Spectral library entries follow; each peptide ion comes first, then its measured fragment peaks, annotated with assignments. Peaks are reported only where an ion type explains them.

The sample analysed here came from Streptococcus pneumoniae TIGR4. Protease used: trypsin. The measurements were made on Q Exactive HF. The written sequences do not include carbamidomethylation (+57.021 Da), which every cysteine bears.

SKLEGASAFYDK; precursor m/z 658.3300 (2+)
129.102[100.00] <y(1)-H2O>,136.075[9.11] <imm(Y)>,147.113[15.49] <y(1)>,216.131[31.47] <b(2)>,262.138[16.02] <y(2)>,311.207[17.72] <b(3)-H2O>,329.216[10.28] <b(3)>,425.205[13.54] <y(3)>,572.280[11.04] <y(4)>,858.403[14.10] <y(8)>,
987.460[13.88] <y(9)>,1100.522[16.65] <y(10)>
Conf.: 99%

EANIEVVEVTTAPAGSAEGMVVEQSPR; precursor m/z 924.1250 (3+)
201.084[14.44] <b(2)>,226.119[20.34] <internal PAG>,229.117[20.32] <internal EV>,255.144[15.00] <y(2)-NH3>,272.169[32.18] <y(2)>,297.119[22.33] <b(3)-H2O>,315.132[37.60] <b(3)>,328.184[14.83] <internal EVV>,359.202[38.33] <y(3)>,410.204[18.25] <b(4)-H2O>,
428.211[22.42] <b(4)>,457.231[18.97] <internal EVVE>,487.260[37.11] <y(4)>,539.243[23.29] <b(5)-H2O>,557.265[24.58] <b(5)>,616.308[64.21] <y(5)>,638.310[23.22] <b(6)-H2O>,639.310[33.91] <b(6)-NH3>,656.328[24.23] <b(6)>,715.375[94.29] <y(6)>,
738.378[15.80] <b(7)-NH3>,755.394[25.76] <b(7)>,814.449[64.50] <y(7)>,884.430[32.71] <b(8)>,945.492[28.61] <y(8)>,1002.494[100.00] <y(9)>,1202.592[28.96] <y(11)>,1289.602[17.53] <y(12)>,1346.624[32.13] <y(13)>,1497.707[18.44] <y(15)-NH3>,
1514.706[90.23] <y(15)>
Conf.: 99%

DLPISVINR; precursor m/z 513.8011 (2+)
72.081[100.00] <imm(V)>,86.097[37.92] <imm(L/I)>,175.119[7.17] <y(1)>,201.123[41.79] <a(2)>,229.121[5.33] <b(2)>,298.174[6.03] <a(3)>,385.219[4.17] <y(3)-NH3>,399.746[5.90] <y(7) 2+>,402.242[5.95] <y(3)>,501.314[7.21] <y(4)>,
588.346[71.09] <y(5)>,701.423[13.36] <y(6)>,798.490[9.99] <y(7)>
Conf.: 99%

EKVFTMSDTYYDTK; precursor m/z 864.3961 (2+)
120.080[12.25] <imm(F)>,129.102[100.00] <y(1)-H2O>,230.149[14.54] <a(2)>,240.135[85.25] <b(2)-H2O>,248.157[36.52] <y(2)>,258.143[25.34] <b(2)>,339.198[20.39] <b(3)-H2O>,357.211[44.36] <b(3)>,363.187[17.49] <y(3)>,526.248[19.01] <y(4)>,
689.309[15.82] <y(5)>,790.357[19.80] <y(6)>,1224.488[18.35] <y(10)>,1371.564[21.44] <y(11)>
Conf.: 99%

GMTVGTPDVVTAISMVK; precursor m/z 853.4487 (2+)
129.102[23.97] <y(1)-H2O>,147.111[15.32] <y(1)>,161.076[47.24] <a(2)>,173.129[45.92] <internal TV-CO>,189.069[39.11] <b(2)>,201.124[16.64] <internal TV>,213.086[23.58] <internal PD>,219.081[14.43] <internal SM>,272.107[100.00] <b(3)-H2O>,290.116[73.93] <b(3)>,
312.155[41.38] <internal PDV>,371.181[29.93] <b(4)-H2O>,464.254[43.41] <y(4)>,529.250[17.66] <b(6)-H2O>,577.328[21.12] <y(5)>,648.385[19.35] <y(6)>,650.357[16.70] <y(13)-H2O 2+>,749.417[53.12] <y(7)>,848.492[17.90] <y(8)>,1159.650[93.55] <y(11)>,
1317.698[33.45] <y(13)>
Conf.: 99%